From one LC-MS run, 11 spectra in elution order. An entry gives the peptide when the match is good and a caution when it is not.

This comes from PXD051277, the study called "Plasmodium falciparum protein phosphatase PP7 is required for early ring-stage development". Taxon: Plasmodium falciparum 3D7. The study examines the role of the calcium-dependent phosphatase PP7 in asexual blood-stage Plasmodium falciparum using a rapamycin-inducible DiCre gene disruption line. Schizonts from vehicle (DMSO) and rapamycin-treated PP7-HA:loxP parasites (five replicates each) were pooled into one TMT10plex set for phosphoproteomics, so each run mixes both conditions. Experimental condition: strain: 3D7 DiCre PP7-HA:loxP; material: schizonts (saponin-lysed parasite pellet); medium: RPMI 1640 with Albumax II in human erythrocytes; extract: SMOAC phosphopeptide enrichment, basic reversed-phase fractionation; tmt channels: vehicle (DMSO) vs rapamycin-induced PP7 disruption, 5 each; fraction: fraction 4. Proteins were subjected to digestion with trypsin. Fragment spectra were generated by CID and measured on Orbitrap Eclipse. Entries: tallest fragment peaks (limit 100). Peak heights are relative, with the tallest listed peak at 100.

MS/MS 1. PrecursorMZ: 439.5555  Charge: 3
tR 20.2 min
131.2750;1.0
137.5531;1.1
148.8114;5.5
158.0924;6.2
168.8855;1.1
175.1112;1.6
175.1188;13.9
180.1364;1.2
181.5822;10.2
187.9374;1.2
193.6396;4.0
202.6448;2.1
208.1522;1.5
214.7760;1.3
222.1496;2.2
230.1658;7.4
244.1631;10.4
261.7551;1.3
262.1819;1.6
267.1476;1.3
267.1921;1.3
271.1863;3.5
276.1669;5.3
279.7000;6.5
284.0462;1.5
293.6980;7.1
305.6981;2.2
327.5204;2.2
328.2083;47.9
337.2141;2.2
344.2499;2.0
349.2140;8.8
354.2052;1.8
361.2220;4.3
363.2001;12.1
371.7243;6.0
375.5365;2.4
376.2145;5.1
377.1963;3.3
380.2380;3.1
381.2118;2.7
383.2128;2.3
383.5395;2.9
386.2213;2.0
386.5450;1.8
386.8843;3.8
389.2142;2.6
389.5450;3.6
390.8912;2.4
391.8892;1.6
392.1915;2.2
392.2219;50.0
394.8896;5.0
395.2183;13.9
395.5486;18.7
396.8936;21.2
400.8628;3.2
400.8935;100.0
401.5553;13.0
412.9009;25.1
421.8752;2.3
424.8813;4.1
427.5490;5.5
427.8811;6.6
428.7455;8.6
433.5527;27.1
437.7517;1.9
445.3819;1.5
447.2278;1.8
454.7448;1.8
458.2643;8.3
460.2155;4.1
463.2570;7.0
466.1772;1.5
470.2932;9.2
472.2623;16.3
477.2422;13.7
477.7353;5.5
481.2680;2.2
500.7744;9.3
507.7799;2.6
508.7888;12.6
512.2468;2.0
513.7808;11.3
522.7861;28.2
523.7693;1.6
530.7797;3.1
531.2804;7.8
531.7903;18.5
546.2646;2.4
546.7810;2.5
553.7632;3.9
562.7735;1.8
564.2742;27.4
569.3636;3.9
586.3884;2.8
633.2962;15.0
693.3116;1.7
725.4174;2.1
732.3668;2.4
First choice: (tmt)-RTVS(ph)SNSTR (0.99)
Mods: a TMT 6/10/11-plex tag on the N-terminus and phosphorylation on S4; Formula: C46[13C]4H91N17[15N]O21P; From protein: Uncharacterized protein (PF3D7_1435600, Q8ILA8); Position in protein: 1405-1413; Protein's organism: Plasmodium falciparum
Annotated peaks: y1 (175.1188), y2 (276.1669), y3 (363.2001), y4 (477.2422), y5 (564.2742), b1 2+ (193.6396), b2 2+ (244.1631), b3 (586.3884), b3 2+ (293.6980), b4 2+ (377.1963), b6 2+ (477.7353), y1-NH3 (158.0924), y4-NH3 (460.2155), y5-H2O (546.2646), y6-H3PO4 (633.2962), y7-H3PO4 (732.3668), b2-NH3 (470.2932), b3-NH3 (569.3636), b4-H3PO4 2+ (328.2083), b5-H3PO4 2+ (371.7243), b6-H3PO4 2+ (428.7455), b7-H3PO4 2+ (472.2623), b7-H2O 2+ (512.2468), b8-H3PO4 2+ (522.7861), b8-H2O 2+ (562.7735), precursor-H2O 3+ (433.5527)

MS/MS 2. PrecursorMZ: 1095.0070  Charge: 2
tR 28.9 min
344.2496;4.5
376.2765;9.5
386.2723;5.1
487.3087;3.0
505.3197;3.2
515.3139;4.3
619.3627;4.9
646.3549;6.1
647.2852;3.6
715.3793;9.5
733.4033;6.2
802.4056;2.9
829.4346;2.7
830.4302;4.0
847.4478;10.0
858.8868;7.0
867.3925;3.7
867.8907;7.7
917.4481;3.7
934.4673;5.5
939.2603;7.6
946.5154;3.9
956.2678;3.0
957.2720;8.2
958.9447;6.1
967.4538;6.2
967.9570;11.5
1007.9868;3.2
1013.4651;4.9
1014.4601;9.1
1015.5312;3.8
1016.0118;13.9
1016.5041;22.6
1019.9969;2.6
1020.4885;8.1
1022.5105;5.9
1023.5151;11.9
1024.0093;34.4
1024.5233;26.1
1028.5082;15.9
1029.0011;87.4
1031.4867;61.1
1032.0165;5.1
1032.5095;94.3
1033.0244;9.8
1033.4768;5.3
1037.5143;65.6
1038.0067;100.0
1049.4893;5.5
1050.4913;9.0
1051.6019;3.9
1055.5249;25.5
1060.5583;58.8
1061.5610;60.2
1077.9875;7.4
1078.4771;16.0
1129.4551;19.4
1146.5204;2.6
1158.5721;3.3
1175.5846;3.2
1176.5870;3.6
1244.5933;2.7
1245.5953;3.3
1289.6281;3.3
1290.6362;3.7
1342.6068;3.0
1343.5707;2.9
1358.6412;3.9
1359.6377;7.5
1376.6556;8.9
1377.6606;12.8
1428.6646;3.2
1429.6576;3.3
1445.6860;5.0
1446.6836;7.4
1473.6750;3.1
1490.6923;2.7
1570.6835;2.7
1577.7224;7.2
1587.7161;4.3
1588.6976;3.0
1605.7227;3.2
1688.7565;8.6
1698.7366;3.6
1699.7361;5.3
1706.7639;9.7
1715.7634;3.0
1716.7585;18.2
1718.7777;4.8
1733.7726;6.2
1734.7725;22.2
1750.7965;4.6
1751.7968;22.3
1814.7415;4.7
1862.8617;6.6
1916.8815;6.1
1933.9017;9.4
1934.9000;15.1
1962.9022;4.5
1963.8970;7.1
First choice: (tmt)-REMS(ph)SNDNVNNNEK(tmt) (0.95)
Mods: a TMT 6/10/11-plex tag on the N-terminus, phosphorylation on S4 and a TMT 6/10/11-plex tag on K14; Formula: C78[13C]8H144N25[15N]2O35PS; From protein: Major facilitator superfamily-related transporter, putative (PF3D7_1129900, Q8II64); Position in protein: 31-44; Protein's organism: Plasmodium falciparum
Annotated peaks: y1 (376.2765), y2 (505.3197), y3 (619.3627), y4 (733.4033), y5 (847.4478), y6 (946.5154), y7 (1060.5583), y8 (1175.5846), y9 (1289.6281), y10 (1376.6556), b1 (386.2723), b2 (515.3139), b3 (646.3549), b7 (1129.4551), y2-H2O (487.3087), y5-H2O (829.4346), y10-NH3 (1359.6377), y11-H3PO4 (1445.6860), b4-H3PO4 (715.3793), b5-H3PO4 (802.4056), b7-H3PO4 (1031.4867), b9-H3PO4 (1244.5933), b10-H3PO4 (1358.6412), b13-H3PO4 (1715.7634), y7 13C (1061.5610), y8 13C (1176.5870), b9-H3PO4 13C (1245.5953), y9 13C (1290.6362), y10 13C (1377.6606), y11-H3PO4 13C (1446.6836)

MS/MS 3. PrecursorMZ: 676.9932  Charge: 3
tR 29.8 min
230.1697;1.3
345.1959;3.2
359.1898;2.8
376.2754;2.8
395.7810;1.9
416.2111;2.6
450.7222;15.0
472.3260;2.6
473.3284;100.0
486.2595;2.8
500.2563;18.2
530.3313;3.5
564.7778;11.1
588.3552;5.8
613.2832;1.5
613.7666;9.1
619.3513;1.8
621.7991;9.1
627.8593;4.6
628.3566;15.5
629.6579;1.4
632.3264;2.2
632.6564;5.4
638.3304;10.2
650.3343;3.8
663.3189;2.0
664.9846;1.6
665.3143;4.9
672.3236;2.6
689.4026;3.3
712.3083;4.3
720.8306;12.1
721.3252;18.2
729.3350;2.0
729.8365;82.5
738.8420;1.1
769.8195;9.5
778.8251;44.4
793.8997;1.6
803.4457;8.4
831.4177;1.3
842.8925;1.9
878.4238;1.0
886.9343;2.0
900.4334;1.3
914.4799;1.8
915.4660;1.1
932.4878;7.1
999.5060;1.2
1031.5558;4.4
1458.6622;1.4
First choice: (tmt)-DRSENS(ph)VENTDPK(tmt) (0.99)
Mods: a TMT 6/10/11-plex tag on the N-terminus, phosphorylation on S6 and a TMT 6/10/11-plex tag on K13; Formula: C74[13C]8H136N21[15N]2O34P; From protein: Nucleosome assembly protein (PF3D7_0919000, Q8I2W3); Position in protein: 4-16; Protein's organism: Plasmodium falciparum
Annotated peaks: y1 (376.2754), y2 (473.3284), y3 (588.3552), y4 (689.4026), y5 (803.4457), y6 (932.4878), y7 (1031.5558), y12 2+ (842.8925), b1 (345.1959), b4 2+ (359.1898), b5 (831.4177), b5 2+ (416.2111), b8 2+ (613.7666), b11 2+ (778.8251), y6-H2O (914.4799), y6-NH3 (915.4660), y12-H3PO4 2+ (793.8997), b6-H3PO4 (900.4334), b6-H3PO4 2+ (450.7222), b7-H3PO4 (999.5060), b7-H3PO4 2+ (500.2563), b8-H3PO4 2+ (564.7778), b9-H3PO4 2+ (621.7991), b10-H3PO4 2+ (672.3236), b10-H2O 2+ (712.3083), b11-H3PO4 (1458.6622), b11-H3PO4 2+ (729.8365), b11-H2O 2+ (769.8195), intact tag (230.1697)

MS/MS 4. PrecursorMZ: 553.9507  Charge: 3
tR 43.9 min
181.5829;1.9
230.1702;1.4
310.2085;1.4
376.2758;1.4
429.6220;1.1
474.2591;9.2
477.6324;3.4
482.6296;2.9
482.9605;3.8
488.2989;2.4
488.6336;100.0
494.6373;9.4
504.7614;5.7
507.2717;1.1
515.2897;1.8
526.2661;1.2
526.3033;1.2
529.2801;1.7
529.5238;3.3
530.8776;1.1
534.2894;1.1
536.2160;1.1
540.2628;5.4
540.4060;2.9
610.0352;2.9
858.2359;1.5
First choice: (tmt)-HIS(ph)LNS(ph)RSK(tmt) (0.70); or (tmt)-HIS(ph)LNSRS(ph)K(tmt) (0.15)
From protein: Guanylate cyclase alpha (GCalpha, Q8IHY1); Position in protein: 656-664; Protein's organism: Plasmodium falciparum
Annotated peaks (best match): y1 (376.2758), y3 2+ (310.2085), y6 2+ (507.2717), intact tag (230.1702)

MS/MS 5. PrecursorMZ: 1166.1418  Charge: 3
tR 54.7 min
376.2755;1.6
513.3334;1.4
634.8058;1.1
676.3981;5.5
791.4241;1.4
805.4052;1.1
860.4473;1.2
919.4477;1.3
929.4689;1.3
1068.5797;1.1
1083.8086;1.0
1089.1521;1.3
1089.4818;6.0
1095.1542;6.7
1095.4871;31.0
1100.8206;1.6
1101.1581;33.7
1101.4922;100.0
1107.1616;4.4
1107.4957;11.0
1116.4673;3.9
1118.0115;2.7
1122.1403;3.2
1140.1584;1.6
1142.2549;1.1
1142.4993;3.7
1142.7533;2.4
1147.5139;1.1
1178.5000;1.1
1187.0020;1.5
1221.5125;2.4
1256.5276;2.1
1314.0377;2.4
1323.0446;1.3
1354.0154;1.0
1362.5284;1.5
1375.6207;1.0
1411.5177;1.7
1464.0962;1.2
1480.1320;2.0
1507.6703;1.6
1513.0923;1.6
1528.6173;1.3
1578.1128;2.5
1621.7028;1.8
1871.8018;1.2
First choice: (tmt)-NPNSYNNNNNMNSYYSHNS(ph)S(ph)DYHK(tmt) (0.30); or (tmt)-NPNSYNNNNNMNSYYS(ph)HNSS(ph)DYHK(tmt) (0.25); or (tmt)-NPNSYNNNNNMNS(ph)YYSHNSS(ph)DYHK(tmt) (0.10); or (tmt)-NPNSYNNNNNMNSYYS(ph)HNS(ph)SDYHK(tmt) (0.10)
Annotated peaks (best match): y1 (376.2755), y2 (513.3334), y3 (676.3981), y4 (791.4241), b5 (805.4052), b6 (919.4477), b10 (1375.6207), y5-H3PO4 (860.4473)

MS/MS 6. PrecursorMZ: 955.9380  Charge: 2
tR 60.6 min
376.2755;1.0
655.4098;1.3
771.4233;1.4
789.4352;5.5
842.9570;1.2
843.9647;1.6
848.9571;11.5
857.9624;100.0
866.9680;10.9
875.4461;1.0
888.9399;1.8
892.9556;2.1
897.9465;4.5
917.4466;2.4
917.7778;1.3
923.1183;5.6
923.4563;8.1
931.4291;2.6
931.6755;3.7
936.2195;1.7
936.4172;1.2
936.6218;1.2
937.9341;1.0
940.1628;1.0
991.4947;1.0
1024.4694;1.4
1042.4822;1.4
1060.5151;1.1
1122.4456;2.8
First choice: (tmt)-S(ph)RISS(ph)SDSYYK(tmt) (0.50); or (tmt)-SRIS(ph)S(ph)SDSYYK(tmt) (0.35)
From protein: Histone deacetylase complex subunit SAP18, putative (PF3D7_0711400, Q8IBX6); Position in protein: 421-431; Protein's organism: Plasmodium falciparum
Annotated peaks (best match): y1 (376.2755), y4 (789.4352), y6 (991.4947), b7 (1122.4456), y4-H2O (771.4233), y7-H3PO4 (1060.5151), b4-H3PO4 (655.4098), b7-H3PO4 (1024.4694)

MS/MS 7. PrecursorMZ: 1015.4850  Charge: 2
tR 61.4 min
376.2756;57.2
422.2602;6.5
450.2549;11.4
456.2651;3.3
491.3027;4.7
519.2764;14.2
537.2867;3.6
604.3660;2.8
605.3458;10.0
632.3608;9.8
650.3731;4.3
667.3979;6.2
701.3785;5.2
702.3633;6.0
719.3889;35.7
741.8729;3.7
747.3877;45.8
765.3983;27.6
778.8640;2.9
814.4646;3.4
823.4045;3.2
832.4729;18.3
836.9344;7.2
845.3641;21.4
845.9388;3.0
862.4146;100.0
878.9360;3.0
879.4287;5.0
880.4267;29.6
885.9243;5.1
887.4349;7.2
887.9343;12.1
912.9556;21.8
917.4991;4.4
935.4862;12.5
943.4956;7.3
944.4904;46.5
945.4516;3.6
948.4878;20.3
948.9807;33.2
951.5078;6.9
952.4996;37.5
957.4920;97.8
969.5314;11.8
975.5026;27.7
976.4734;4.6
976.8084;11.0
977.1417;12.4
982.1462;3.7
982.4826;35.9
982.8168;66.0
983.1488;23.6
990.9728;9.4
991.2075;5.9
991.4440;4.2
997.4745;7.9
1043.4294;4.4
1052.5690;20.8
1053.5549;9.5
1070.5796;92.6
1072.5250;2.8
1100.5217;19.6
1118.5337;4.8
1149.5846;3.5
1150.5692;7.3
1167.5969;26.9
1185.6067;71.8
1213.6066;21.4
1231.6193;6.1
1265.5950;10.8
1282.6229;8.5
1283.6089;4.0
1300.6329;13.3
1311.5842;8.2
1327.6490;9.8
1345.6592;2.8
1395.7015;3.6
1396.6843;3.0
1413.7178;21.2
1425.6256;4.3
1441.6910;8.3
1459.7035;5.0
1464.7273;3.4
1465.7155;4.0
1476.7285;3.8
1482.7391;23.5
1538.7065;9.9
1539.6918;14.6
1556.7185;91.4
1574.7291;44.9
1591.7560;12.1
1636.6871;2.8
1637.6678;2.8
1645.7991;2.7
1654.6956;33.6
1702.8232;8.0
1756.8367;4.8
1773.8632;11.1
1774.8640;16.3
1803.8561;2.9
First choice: (tmt)-GYS(ph)LDDTHINNDK(tmt) (0.99)
Mods: a TMT 6/10/11-plex tag on the N-terminus, phosphorylation on S3 and a TMT 6/10/11-plex tag on K13; Formula: C78[13C]8H135N20[15N]2O32P; From protein: Chorein N-terminal domain-containing protein (PF3D7_0522400, C0H4F8); Position in protein: 4501-4513; Protein's organism: Plasmodium falciparum
Annotated peaks: y1 (376.2756), y2 (491.3027), y3 (605.3458), y4 (719.3889), y5 (832.4729), y6 (969.5314), y7 (1070.5796), y8 (1185.6067), y9 (1300.6329), y10 (1413.7178), b2 (450.2549), b5 (845.3641), b9 (1311.5842), b10 (1425.6256), b12 (1654.6956), y4-H2O (701.3785), y4-NH3 (702.3633), y5-H2O (814.4646), y6-NH3 (952.4996), y7-H2O (1052.5690), y7-NH3 (1053.5549), y8-H2O (1167.5969), y9-H2O (1282.6229), y9-NH3 (1283.6089), y10-H2O (1395.7015), y10-NH3 (1396.6843), y11-H3PO4 (1482.7391), y11-H3PO4 2+ (741.8729), y12-H3PO4 (1645.7991), y12-H3PO4 2+ (823.4045), b3-H3PO4 (519.2764), b4-H3PO4 (632.3608), b5-H3PO4 (747.3877), b6-H3PO4 (862.4146), b7-H2O (1043.4294), b8-H3PO4 (1100.5217), b9-H3PO4 (1213.6066), b10-H3PO4 (1327.6490), b11-H3PO4 (1441.6910), b12-H3PO4 (1556.7185), b12-H2O (1636.6871), b12-NH3 (1637.6678), b12-H3PO4 2+ (778.8640), a2 (422.2602)

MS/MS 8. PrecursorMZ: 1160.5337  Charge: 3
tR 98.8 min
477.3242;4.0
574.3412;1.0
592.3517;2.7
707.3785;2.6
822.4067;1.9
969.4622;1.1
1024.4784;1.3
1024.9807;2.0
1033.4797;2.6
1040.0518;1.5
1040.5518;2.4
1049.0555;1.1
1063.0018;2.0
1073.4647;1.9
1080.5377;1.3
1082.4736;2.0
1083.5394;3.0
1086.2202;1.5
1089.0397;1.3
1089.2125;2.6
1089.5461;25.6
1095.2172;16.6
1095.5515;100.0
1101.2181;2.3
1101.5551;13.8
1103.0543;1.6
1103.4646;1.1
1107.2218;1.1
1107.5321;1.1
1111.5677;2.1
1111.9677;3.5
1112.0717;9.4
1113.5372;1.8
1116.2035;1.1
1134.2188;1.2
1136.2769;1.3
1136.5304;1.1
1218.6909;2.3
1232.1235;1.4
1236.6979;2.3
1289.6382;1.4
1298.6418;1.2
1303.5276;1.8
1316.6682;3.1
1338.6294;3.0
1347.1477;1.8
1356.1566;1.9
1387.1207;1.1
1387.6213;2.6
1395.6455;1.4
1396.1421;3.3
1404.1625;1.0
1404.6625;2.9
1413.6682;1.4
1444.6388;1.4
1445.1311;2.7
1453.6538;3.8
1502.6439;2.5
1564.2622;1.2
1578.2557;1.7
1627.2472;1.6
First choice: (tmt)-NGS(ph)LK(tmt)YDEGREIFEGENT(ph)DDDTK(tmt) (0.90)
Mods: a TMT 6/10/11-plex tag on the N-terminus, phosphorylation on S3, a TMT 6/10/11-plex tag on K5, phosphorylation on T18 and a TMT 6/10/11-plex tag on K23; Formula: C133[13C]12H228N33[15N]3O58P2; From protein: Uncharacterized protein (PF3D7_1466800, Q8IKG9); Position in protein: 52-74; Protein's organism: Plasmodium falciparum
Annotated peaks: y2 (477.3242), y3 (592.3517), y4 (707.3785), y5 (822.4067), y9 (1303.5276), y16 2+ (1082.4736), b7 (1316.6682), b14 2+ (1089.0397), b19 2+ (1387.1207), b20 2+ (1444.6388), y3-H2O (574.3412), y16-H3PO4 2+ (1033.4797), y16-H2O 2+ (1073.4647), b7-H3PO4 (1218.6909), b14-H3PO4 2+ (1040.0518), b20-H3PO4 2+ (1395.6455), b14-H3PO4 2+ 13C (1040.5518), b19 2+ 13C (1387.6213), b20-H3PO4 2+ 13C (1396.1421), b20 2+ 13C (1445.1311)

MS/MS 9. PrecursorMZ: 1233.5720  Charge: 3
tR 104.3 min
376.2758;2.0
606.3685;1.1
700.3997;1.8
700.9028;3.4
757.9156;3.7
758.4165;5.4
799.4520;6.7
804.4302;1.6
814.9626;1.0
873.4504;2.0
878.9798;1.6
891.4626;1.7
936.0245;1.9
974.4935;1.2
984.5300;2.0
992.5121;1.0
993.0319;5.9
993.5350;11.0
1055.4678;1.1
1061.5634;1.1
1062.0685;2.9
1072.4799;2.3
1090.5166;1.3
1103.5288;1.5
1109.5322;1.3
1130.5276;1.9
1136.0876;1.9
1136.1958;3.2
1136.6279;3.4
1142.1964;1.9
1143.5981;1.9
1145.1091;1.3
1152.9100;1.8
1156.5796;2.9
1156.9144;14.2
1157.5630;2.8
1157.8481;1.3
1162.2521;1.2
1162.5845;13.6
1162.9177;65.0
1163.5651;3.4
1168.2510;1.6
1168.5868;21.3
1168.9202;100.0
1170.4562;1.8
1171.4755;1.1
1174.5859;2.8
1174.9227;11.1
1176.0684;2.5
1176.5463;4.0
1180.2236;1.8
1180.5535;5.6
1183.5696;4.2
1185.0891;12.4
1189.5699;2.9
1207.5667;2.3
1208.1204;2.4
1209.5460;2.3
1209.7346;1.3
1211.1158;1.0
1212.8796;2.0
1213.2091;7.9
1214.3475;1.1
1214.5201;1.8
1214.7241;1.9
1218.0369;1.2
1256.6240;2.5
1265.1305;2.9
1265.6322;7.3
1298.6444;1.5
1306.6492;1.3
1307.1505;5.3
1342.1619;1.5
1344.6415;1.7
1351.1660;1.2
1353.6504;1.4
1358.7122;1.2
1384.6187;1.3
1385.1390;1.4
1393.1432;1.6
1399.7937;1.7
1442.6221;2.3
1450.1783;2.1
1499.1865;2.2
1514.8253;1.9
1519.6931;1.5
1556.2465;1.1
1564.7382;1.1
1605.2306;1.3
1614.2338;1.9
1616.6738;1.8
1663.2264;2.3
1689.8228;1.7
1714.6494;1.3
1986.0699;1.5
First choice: (tmt)-ILNNDQK(tmt)DDLEIDHYEDT(ph)SS(ph)ETEK(tmt) (0.65); or (tmt)-ILNNDQK(tmt)DDLEIDHYEDT(ph)S(ph)SETEK(tmt) (0.20); or (tmt)-ILNNDQK(tmt)DDLEIDHYEDTS(ph)S(ph)ETEK(tmt) (0.05)
From protein: Putative rRNA methyltransferase (PF3D7_1354300, Q8IDF8); Position in protein: 508-531; Protein's organism: Plasmodium falciparum
Annotated peaks (best match): y1 (376.2758), y3 (606.3685), y7 (1170.4562), y11 (1714.6494), b5 (799.4520), b8 (1399.7937), b8 2+ (700.3997), b9 (1514.8253), b9 2+ (757.9156), b11 2+ (878.9798), b13 2+ (993.0319), b14 2+ (1061.5634), b17 2+ (1265.1305), y5-H3PO4 (804.4302), y6-H3PO4 (891.4626), y7-H3PO4 (1072.4799), y11-H3PO4 (1616.6738), b13-NH3 2+ (984.5300), b17-NH3 2+ (1256.6240), b18-H3PO4 2+ (1306.6492), b9 2+ 13C (758.4165), b13 2+ 13C (993.5350), b17 2+ 13C (1265.6322)

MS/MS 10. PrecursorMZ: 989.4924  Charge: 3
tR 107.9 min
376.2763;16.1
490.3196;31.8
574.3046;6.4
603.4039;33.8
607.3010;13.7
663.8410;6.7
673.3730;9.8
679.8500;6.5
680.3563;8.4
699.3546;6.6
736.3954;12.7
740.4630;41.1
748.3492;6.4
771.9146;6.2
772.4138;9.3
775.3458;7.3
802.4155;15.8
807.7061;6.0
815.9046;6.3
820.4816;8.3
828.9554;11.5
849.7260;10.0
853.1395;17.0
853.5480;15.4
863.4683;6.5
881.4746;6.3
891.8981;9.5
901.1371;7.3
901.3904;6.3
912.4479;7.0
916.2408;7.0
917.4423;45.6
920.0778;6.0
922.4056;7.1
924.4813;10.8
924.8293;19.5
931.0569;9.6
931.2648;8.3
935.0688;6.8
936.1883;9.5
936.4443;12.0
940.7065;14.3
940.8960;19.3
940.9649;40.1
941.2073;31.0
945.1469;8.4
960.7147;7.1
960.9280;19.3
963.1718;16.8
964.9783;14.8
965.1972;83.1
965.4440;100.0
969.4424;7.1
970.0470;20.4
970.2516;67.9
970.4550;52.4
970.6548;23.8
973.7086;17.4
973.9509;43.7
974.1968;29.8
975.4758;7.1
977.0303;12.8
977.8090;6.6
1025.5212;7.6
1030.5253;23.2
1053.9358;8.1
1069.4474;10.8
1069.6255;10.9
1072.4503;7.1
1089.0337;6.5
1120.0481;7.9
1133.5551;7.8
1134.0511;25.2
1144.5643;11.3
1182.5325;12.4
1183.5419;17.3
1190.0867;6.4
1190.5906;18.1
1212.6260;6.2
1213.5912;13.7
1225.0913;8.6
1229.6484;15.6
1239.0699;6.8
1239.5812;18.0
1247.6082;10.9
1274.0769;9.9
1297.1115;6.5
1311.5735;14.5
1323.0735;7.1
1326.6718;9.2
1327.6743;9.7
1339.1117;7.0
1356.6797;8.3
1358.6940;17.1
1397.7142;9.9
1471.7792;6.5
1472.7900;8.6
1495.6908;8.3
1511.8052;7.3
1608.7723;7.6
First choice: (tmt)-SEQVEDINS(ph)LAIEC(cam)SELHINK(tmt) (0.99)
Mods: a TMT 6/10/11-plex tag on the N-terminus, phosphorylation on S9, carbamidomethylation on C14 and a TMT 6/10/11-plex tag on K21; Formula: C117[13C]8H207N30[15N]2O46PS; From protein: P-type sodium-transporting ATPase4 (ATP4, A0A143ZZK9); Position in protein: 796-816; Protein's organism: Plasmodium falciparum
Annotated peaks: y1 (376.2763), y2 (490.3196), y3 (603.4039), y4 (740.4630), y5 (853.5480), y7 (1069.6255), y8 (1229.6484), y9 (1358.6940), y9 2+ (679.8500), y10 (1471.7792), y10 2+ (736.3954), y11 2+ (771.9146), y15 2+ (1025.5212), b3 (574.3046), b4 (673.3730), b5 (802.4155), b6 (917.4423), b7 (1030.5253), b8 (1144.5643), b9 (1311.5735), b11 (1495.6908), b12 (1608.7723), b18 2+ (1182.5325), b19 2+ (1239.0699), y8-NH3 (1212.6260), b9-H3PO4 (1213.5912), b10-H3PO4 (1326.6718), b11-H3PO4 (1397.7142), b18-H3PO4 2+ (1133.5551), b19-H3PO4 2+ (1190.0867), y9 2+ 13C (680.3563), y11 2+ 13C (772.4138), b19 2+ 13C (1239.5812), b10-H3PO4 13C (1327.6743), y10 13C (1472.7900)

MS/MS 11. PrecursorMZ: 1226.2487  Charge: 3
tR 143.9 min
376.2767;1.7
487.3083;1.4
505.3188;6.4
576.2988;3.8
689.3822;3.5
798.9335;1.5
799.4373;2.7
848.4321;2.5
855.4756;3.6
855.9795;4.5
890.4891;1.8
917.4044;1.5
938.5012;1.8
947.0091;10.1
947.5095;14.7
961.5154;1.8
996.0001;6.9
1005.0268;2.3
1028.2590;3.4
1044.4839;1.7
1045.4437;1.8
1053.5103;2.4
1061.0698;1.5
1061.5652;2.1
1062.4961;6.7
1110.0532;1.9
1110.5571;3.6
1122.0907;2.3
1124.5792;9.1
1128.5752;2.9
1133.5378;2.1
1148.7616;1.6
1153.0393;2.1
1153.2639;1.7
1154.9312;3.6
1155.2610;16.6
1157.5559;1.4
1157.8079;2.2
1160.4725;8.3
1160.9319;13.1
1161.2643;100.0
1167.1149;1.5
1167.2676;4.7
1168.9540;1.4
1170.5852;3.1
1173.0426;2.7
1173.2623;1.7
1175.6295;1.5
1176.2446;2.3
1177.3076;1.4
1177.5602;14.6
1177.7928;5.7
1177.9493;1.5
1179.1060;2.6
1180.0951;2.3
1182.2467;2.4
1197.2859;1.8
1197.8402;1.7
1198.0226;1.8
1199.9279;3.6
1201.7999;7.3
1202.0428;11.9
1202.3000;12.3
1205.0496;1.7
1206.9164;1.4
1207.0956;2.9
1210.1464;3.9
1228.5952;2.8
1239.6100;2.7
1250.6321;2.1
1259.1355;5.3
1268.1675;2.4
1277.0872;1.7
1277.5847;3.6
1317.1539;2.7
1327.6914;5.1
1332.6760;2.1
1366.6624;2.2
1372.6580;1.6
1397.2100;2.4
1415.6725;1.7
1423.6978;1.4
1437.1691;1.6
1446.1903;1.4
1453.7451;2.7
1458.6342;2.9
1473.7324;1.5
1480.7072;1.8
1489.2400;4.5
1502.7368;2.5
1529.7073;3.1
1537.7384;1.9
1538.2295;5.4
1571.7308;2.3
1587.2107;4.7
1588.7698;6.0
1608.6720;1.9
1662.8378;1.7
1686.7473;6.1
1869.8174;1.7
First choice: (tmt)-YNS(ph)IEEDANILDNS(ph)LK(tmt)DYINNDEK(tmt) (0.99)
Mods: a TMT 6/10/11-plex tag on the N-terminus, phosphorylation on S3, phosphorylation on S14, a TMT 6/10/11-plex tag on K16 and a TMT 6/10/11-plex tag on K24; Formula: C144[13C]12H247N34[15N]3O60P2; From protein: Tripartite motif protein, putative (PF3D7_1307900, Q8IEN6); Position in protein: 210-233; Protein's organism: Plasmodium falciparum
Annotated peaks: y1 (376.2767), y2 (505.3188), y5 (848.4321), y6 (961.5154), y7 (1124.5792), y8 (1239.6100), y9 2+ (798.9335), y10 2+ (855.4756), y12 2+ (996.0001), y13 2+ (1053.5103), y14 2+ (1110.0532), y17 2+ (1259.1355), b6 (1045.4437), b7 (1160.4725), b10 (1458.6342), b11 (1571.7308), b12 (1686.7473), b17 2+ (1277.0872), y2-H2O (487.3083), y12-H3PO4 2+ (947.0091), y14-H3PO4 2+ (1061.0698), y17-H3PO4 2+ (1210.1464), y17-NH3 2+ (1250.6321), y19-NH3 2+ (1372.6580), y20-NH3 2+ (1437.1691), b3-H3PO4 (576.2988), b4-H3PO4 (689.3822), b7-H3PO4 (1062.4961), b8-H3PO4 (1133.5378), b11-H3PO4 (1473.7324), b12-H3PO4 (1588.7698), b14-H3PO4 (1869.8174), b16-H3PO4 2+ (1170.5852), y9 2+ 13C (799.4373), y10 2+ 13C (855.9795), y12-H3PO4 2+ 13C (947.5095), y14-H3PO4 2+ 13C (1061.5652), y14 2+ 13C (1110.5571), b17 2+ 13C (1277.5847)